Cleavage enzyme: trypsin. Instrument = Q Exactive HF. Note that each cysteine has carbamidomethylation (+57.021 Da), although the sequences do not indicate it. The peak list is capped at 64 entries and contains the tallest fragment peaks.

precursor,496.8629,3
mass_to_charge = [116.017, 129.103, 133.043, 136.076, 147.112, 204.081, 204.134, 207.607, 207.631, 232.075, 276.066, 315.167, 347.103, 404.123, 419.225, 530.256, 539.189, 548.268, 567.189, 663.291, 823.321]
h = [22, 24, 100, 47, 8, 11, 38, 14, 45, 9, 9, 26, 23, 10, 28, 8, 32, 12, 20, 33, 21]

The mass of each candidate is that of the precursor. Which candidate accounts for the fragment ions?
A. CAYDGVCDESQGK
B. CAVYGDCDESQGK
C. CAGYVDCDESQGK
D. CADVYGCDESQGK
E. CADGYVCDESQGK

Selected: E, CADGYVCDESQGK. Per candidate, the matched b and y ions number 8 for A, 7 for B, 7 for C, 8 for D and 10 for E.

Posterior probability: 99%
Labelled peaks:
y1: 147.11
y2: 204.13
y4: 419.23
y5: 548.27
y6: 663.29
y7: 823.32
b2: 232.08
b3: 347.10
b4: 404.12
b5: 567.19
y1-H2O: 129.10
y3-NH3: 315.17
y5-H2O: 530.26
a1: 133.04
a2: 204.08
a5: 539.19
CD internal: 276.07
imm(Y): 136.08